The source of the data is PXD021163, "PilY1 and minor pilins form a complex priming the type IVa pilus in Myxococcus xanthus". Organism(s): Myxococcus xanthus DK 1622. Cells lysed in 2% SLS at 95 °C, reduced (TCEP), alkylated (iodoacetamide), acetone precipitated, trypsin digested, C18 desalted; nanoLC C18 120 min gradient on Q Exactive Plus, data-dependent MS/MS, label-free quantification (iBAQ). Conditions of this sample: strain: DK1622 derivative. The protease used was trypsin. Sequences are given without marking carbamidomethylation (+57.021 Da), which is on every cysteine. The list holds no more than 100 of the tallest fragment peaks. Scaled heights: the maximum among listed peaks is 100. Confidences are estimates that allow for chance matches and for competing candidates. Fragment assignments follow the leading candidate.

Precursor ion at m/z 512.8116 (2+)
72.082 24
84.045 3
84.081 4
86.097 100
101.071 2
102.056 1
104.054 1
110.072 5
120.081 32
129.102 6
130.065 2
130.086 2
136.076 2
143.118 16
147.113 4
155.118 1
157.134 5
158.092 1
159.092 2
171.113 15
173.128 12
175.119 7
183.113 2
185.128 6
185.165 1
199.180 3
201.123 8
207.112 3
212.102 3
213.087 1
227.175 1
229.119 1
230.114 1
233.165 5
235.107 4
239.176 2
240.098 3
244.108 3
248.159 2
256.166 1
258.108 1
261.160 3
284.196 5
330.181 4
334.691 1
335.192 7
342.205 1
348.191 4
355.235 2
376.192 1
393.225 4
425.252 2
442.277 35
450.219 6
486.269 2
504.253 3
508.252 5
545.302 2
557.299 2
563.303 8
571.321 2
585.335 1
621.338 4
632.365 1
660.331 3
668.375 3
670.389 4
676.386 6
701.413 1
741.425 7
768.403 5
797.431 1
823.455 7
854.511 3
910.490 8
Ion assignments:
m/z 175.119: y1
m/z 442.277: y4
m/z 557.299: y5
m/z 670.389: y6
m/z 741.425: y7
m/z 854.511: y8
m/z 171.113: b2
m/z 284.196: b3
m/z 355.235: b4
m/z 158.092: y1-NH3
m/z 425.252: y4-NH3
m/z 143.118: a2
m/z 157.134: LA-CO internal
m/z 185.128: LA internal
m/z 213.087: DP internal
m/z 229.119: LD internal
m/z 72.082: imm V
m/z 86.097: imm L/I
First choice: AVLALDPGLR - very high
Modified residues: none
Formula: C46H81N13O13
Theoretical neutral mass: 1023.6077 Da
Share of listed intensity explained: 52%
Cleavages seen: 6 of 9
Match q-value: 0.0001
Protein: S1 RNA binding domain protein (MXAN_1391, Q1DCH5)
Taxon: Myxococcus xanthus
Observed mass: 1023.609 Da
Stretches of unproven order: A1-V2, P7-L9
Probably co-isolated: ISFLIDSTK [z=2] - y1 147.113, b2 201.123, y2 248.159, y3 335.192, b3 348.191, y4 450.219, y5 563.303, y6 676.386, y7 823.455, y8 910.490